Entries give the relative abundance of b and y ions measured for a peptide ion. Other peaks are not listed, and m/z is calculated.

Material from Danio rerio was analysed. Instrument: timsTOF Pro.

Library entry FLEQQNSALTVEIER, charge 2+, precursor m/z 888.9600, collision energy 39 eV
261.160 39 b2
304.162 82 y2
390.202 75 b3
417.246 40 y3
518.261 7 b4
546.288 65 y4
645.357 47 y5
646.320 54 b5
746.404 100 y6
760.362 42 b6
847.394 32 b7
859.488 74 y7
918.432 48 b8
930.525 63 y8
1017.557 26 y9
1031.516 17 b9
1131.600 27 y10
1132.563 10 b10
1259.659 83 y11
1387.718 8 y12

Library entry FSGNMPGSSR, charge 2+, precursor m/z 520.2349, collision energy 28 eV
235.108 8 b2
262.151 3 y2
349.183 15 y3
406.172 11 b4
406.204 12 y4
503.257 100 y5
537.213 29 b5
634.265 10 b6
634.298 12 y6
748.341 8 y7
805.362 20 y8
892.394 8 y9

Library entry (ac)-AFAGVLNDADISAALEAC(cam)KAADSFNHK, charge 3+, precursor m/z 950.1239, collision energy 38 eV
261.123 25 b2
284.172 25 y2
332.160 60 b3
389.182 100 b4
398.215 10 y3
488.250 88 b5
545.283 11 y4
601.334 40 b6
624.793 18 y11²⁺
632.315 30 y5
715.377 23 b7
747.342 9 y6
781.375 15 y14²⁺
816.894 12 y15²⁺
818.379 4 y7
830.404 12 b8
860.410 21 y16²⁺
889.416 8 y8
901.441 22 b9
916.952 20 y17²⁺
974.465 23 y18²⁺
1009.984 36 y19²⁺
1015.996 16 b20²⁺
1016.468 16 b10
1067.497 17 y20²⁺
1124.519 27 y21²⁺
1177.542 9 y10
1181.061 36 y22²⁺
1216.584 15 b12
1230.595 6 y23²⁺
1248.579 8 y11
1259.106 14 y24²⁺
1287.622 9 b13
1294.624 23 y25²⁺
1377.622 9 y12

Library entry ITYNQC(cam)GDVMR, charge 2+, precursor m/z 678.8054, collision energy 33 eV
215.139 27 b2
306.159 20 y2
405.228 36 y3
492.245 24 b4
520.255 31 y4
577.276 95 y5
620.304 22 b5
737.307 92 y6
780.334 5 b6
865.365 68 y7
979.408 100 y8
1142.472 33 y9
1243.519 11 y10

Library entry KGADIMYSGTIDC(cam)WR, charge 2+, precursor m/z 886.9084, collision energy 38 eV
372.188 100 b4
485.272 36 b5
521.229 46 y3
616.312 48 b6
636.256 33 y4
749.340 13 y5
779.376 28 b7
850.388 29 y6
866.408 13 b8
907.409 13 y7
994.441 81 y8
1024.477 68 b10
1137.561 41 b11
1157.504 72 y9
1252.588 32 b12
1288.545 17 y10
1401.629 32 y11

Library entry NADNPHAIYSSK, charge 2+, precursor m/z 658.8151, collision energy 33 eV
234.145 100 y2
301.114 46 b3
484.240 42 y4
597.324 44 y5
649.269 22 b6
668.361 39 y6
720.306 24 b7
805.420 22 y7
833.390 35 b8
902.473 64 y8
1016.516 10 y9

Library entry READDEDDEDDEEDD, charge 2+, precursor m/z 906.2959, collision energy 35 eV
249.072 100 y2
357.188 35 b3
378.114 52 y3
472.215 22 b4
507.157 47 y4
587.242 46 b5
622.184 13 y5
716.285 66 b6
737.211 26 y6
831.312 60 b7
866.253 64 y7
946.338 39 b8
981.280 35 y8
1075.381 12 b9
1096.307 34 y9
1190.408 56 b10
1305.435 53 b11
1434.478 49 b12

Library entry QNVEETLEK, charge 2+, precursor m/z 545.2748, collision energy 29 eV
276.155 100 y2
342.177 75 b3
389.239 50 y3
490.287 78 y4
600.262 38 b5
619.330 82 y5
701.310 12 b6
748.372 54 y6
847.441 53 y7
943.437 35 b8
961.484 12 y8

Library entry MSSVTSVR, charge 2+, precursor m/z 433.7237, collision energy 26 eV
219.080 12 b2
274.187 9 y2
306.112 5 b3
361.219 25 y3
462.267 70 y4
561.336 52 y5
648.367 100 y6
735.400 92 y7

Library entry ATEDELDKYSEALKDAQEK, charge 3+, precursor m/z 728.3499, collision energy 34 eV
276.155 22 y2
359.690 55 y6²⁺
404.214 25 y3
417.162 59 b4
451.751 45 y8²⁺
475.251 100 y4
516.272 46 y9²⁺
533.240 42 b9²⁺
559.788 40 y10²⁺
576.756 36 b10²⁺
590.278 9 y5
641.278 41 b11²⁺
641.320 72 y11²⁺
659.288 52 b6
676.796 45 b12²⁺
705.367 21 y12²⁺
718.373 34 y6
762.881 57 y13²⁺
774.315 14 b7
797.386 42 b14²⁺
819.423 52 y14²⁺
831.457 97 y7
854.899 52 b15²⁺
883.944 63 y15²⁺
890.418 27 b16²⁺
902.410 18 b8
902.494 8 y8
941.457 49 y16²⁺
954.447 61 b17²⁺
1005.979 52 y17²⁺
1018.968 45 b18²⁺
1031.537 38 y9
1056.503 31 y18²⁺
1065.474 8 b9
1118.569 21 y10
1152.505 10 b10
1281.548 9 b11
1281.632 38 y11
1352.585 31 b12

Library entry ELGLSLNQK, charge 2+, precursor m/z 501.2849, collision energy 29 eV
243.134 6 b2
275.171 9 y2
300.155 7 b3
389.214 82 y3
500.271 8 b5
502.298 36 y4
589.330 100 y5
613.356 9 b6
702.414 25 y6
727.398 2 b7
759.436 62 y7
855.457 5 b8
872.520 5 y8